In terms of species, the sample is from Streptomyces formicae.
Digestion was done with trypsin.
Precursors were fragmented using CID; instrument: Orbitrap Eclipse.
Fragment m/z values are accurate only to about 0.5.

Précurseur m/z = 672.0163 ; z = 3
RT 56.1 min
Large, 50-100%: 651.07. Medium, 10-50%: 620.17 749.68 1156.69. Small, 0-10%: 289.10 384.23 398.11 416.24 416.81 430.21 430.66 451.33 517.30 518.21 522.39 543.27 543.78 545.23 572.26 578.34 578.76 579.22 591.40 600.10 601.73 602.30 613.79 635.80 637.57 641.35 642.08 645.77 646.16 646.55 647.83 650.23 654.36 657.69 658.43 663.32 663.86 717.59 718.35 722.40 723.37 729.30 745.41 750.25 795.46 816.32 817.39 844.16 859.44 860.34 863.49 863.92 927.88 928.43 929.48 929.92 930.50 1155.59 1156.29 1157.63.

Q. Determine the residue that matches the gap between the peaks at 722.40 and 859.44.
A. A gap of 137.04 fits histidine (H), residue mass 137.06.

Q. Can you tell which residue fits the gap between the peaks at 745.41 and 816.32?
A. With a residue mass of 71.04, alanine (A) matches the gap of 70.91.

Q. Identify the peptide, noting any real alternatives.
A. (tmtpro)-GM(ox)AAAHPELAIDVENR
Confidence in the match: 0.99

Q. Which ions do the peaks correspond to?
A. 289.10 y2, 517.30 y4, 745.41 y6, 816.32 y7, 929.48 y8, 1155.59 y10, 578.34 y10++, 722.40 b5, 859.44 b6, 430.21 b6++, 543.27 b8++, 749.68 b12++, 518.21 y4 iso1, 723.37 b5 iso1, 860.34 b6 iso1